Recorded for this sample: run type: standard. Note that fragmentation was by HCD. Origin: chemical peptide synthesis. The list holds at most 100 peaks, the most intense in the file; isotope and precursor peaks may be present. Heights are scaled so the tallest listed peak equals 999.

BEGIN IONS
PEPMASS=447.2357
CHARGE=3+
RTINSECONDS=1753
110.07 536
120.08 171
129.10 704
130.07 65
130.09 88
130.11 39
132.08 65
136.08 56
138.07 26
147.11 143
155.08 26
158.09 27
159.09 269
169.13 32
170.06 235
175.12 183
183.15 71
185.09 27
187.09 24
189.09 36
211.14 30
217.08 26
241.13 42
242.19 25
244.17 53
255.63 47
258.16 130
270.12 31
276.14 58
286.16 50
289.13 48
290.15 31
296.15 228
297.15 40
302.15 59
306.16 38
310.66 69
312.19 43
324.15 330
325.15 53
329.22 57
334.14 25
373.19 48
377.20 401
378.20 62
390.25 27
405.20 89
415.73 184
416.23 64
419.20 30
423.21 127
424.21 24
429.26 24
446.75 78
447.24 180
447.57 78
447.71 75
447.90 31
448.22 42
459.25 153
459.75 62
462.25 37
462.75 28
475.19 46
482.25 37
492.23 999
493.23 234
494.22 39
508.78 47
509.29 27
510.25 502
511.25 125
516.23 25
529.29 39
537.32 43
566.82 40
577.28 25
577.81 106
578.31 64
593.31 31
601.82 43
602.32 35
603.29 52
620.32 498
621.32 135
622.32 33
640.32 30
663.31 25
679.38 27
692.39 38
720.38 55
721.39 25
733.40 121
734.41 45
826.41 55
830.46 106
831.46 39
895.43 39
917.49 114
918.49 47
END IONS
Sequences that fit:
#1 HWVSPLKDAMR: 99%
Elemental formula: C60H94N18O15S
Error: -1.0 ppm
Intensity explained: 70%
Bond coverage: 10 of 10
Stretches of unproven order: none
Ions assigned:
110.07  Imm-H
158.09  y1-NH3
159.09  Imm-W
175.12  y1
183.15  int. PL-CO
185.09  int. SP
211.14  int. PL
242.19  int. LK
255.63  b4(2+)
258.16  int. WV-CO
286.16  int. WV
289.13  y2-NH3
296.15  a2
297.15  a2 M+1
302.15  y5-NH3(2+)
306.16  y2
310.66  y5(2+)
324.15  b2
325.15  b2 M+1
373.19  int. WVS
377.20  y3
378.20  y3 M+1
405.20  b3-H2O
415.73  y7(2+)
416.23  y7(2+) M+1
423.21  b3
447.24  parent(3+)
447.57  parent(3+) M+1
447.90  parent(3+) M+2
459.25  y8(2+)
459.75  y8(2+) M+1
475.19  y4-NH3
482.25  b8(2+)
492.23  y4
493.23  y4 M+1
508.78  y9(2+)
510.25  b4
511.25  b4 M+1
593.31  y10-NH3(2+)
601.82  y10(2+)
603.29  y5-NH3
620.32  y5
621.32  y5 M+1
622.32  y5 M+2
692.39  a6
720.38  b6
721.39  b6 M+1
733.40  y6
734.41  y6 M+1
830.46  y7
831.46  y7 M+1
917.49  y8
918.49  y8 M+1